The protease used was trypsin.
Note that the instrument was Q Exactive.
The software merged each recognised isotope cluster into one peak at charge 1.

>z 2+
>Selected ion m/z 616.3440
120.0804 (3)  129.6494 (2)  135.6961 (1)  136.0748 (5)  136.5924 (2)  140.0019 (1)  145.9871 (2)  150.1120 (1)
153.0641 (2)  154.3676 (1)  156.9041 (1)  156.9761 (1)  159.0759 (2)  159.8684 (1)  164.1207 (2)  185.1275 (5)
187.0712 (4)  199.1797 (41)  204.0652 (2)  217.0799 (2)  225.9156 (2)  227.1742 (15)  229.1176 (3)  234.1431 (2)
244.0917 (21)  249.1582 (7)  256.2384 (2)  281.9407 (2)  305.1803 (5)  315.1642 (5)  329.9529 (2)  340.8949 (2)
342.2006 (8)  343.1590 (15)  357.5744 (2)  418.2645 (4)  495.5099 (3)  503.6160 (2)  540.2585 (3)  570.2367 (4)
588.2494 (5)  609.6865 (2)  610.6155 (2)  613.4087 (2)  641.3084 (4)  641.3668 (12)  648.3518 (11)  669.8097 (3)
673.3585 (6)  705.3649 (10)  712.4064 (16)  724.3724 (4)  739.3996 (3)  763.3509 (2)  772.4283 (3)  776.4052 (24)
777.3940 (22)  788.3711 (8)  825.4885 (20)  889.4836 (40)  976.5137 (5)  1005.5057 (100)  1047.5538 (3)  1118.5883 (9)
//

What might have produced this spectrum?
IIDLETEIASK
Est. probability: 0.99
Alternatives: none

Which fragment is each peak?
234.1431: y2
305.1803: y3
418.2645: y4
648.3518: y6
777.3940: y7
1005.5057: y9
1118.5883: y10
227.1742: b2
342.2006: b3
199.1797: a2
159.0759: internal AS
185.1275: internal IA
229.1176: internal ID